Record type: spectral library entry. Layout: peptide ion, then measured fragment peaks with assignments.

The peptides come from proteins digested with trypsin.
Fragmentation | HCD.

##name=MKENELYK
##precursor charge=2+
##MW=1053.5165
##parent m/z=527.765
109.977 12
110.072 20
129.093 13
129.102 999 <y1-H2O>
130.086 158 <y1-NH3>
136.076 151 <Y immonium>
139.088 15
147.113 225 <y1>
156.559 14
181.098 42
205.827 14
206.695 13
215.122 25
226.083 29 <int EN-H2O>
229.257 12
240.133 14 <int KE-H2O>
244.093 53 <int EN>
249.157 16
258.145 14 <int KE>
260.143 53 <b2>
286.145 17
292.168 28 <y2-H2O>
310.176 156 <y2>
339.103 13
355.124 53 <int ENE-H2O>
356.869 12
357.177 42 <int NEL>
373.135 123 <int ENE>
389.186 33 <b3>
422.204 13
423.260 74 <y3>
441.206 20
453.733 88 <y7-NH3++>
462.245 129 <y7++>
468.210 45
469.200 22
484.206 15
486.218 44 <int ENEL>
501.230 20 <int KENE>
519.258 15
520.242 17 <int NELY>
552.297 22 <y4>
586.320 16
597.294 22
614.306 44
632.271 39 <b5>
649.303 18
666.350 97 <y5>
745.353 30 <b6>
749.385 17
760.357 15
777.374 89 <y6-H2O>
795.386 397 <y6>
906.458 23 <y7-NH3>
923.477 152 <y7>
Estimated probability: 0.99

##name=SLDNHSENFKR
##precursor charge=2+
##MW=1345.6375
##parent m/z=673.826
141.628 288
173.130 721 <a2>
175.119 479 <y1>
206.559 241
212.289 260
340.959 269
354.362 296
516.256 373 <y8++>
573.767 562 <y9++>
635.798 292
665.314 443 <prec-NH3++>
693.367 436 <y5>
780.402 999 <y6>
917.459 496 <y7>
1031.496 356 <y8>
1146.543 319 <y9>
1197.354 414
Estimated probability: 0.99